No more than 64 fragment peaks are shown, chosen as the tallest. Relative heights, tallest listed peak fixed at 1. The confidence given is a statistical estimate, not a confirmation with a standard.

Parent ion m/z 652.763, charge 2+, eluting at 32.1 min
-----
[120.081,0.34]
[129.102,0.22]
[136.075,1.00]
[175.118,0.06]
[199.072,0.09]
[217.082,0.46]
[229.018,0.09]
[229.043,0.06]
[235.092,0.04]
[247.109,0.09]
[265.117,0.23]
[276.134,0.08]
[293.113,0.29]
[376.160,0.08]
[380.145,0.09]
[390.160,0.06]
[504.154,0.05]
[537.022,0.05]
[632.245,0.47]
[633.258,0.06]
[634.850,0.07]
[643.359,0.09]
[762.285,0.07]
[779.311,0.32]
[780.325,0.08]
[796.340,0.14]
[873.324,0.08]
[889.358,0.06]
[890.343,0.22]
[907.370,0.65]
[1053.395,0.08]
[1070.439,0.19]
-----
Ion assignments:
- y2 +ES, 235.092
- b5, 632.245
- b6 +F, 779.311
- b6(2+), 390.160
- b7 +Q, 907.370
- b8 +Y, 1070.439
- y2-H2O, 217.082
- y3-H2O, 380.145
- b6-NH3, 762.285
- b7-H2O, 889.358
- b7-NH3, 890.343
- internal YE-CO, 265.117
- internal FQ, 276.134
- internal YE, 293.113
- Imm-F, 120.081
- Imm-Y, 136.075
Peptide: KNC[+57.0215]NDFQYES (confidence 0.90)
Mods: carbamidomethylation on C3 | Monoisotopic mass: 1303.5139 Da | Bond coverage: 4 of 9 | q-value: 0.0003 | Protein: 14-3-3 protein eta (YWHAH, Q04917) | Position in protein: 110-119 | Neutral mass: 1303.511 Da | Order not fixed by the main ion series: K1-D5, E9-S10

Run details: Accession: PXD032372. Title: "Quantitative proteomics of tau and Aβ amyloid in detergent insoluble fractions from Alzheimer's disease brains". The sample material stems from Homo sapiens. The digestion used Lys-N. Instrument and fragmentation method: Orbitrap Eclipse, HCD.